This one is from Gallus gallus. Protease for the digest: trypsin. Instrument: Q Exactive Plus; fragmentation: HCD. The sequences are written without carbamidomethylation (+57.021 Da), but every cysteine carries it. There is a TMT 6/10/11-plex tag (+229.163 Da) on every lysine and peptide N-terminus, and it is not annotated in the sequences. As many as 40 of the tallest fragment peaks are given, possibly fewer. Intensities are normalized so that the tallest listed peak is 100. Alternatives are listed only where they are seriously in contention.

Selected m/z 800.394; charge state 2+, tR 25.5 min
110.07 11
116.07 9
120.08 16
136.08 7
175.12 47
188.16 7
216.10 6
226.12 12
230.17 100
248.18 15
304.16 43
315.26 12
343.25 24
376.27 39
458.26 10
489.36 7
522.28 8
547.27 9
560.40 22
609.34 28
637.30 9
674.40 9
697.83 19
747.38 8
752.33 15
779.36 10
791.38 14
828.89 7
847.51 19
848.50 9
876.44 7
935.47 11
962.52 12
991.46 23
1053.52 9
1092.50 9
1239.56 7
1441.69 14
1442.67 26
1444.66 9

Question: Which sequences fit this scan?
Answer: {"GMESLEDTFVSR": "probable, 90%"}

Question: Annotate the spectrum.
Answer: 175.12 (y1), 609.34 (y5), 1053.52 (y9), 547.27 (b3), 747.38 (b5), 876.44 (b6), 991.46 (b7), 1092.50 (b8), 1239.56 (b9), 791.38 (p-H2O^2), 120.08 (Imm-F), 230.17 (intact tag)

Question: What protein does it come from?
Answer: Putative ATP-dependent RNA helicase DHX57 (DHX57, A0A8V0Z1F9), residues 932 to 943.

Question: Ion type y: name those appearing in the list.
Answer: y1, y5 and y9.

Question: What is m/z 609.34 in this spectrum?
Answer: That peak, m/z 609.34, is y5: the last 5 residues (TFVSR), charge 1+.

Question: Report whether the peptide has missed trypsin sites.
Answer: Missed cleavages: none.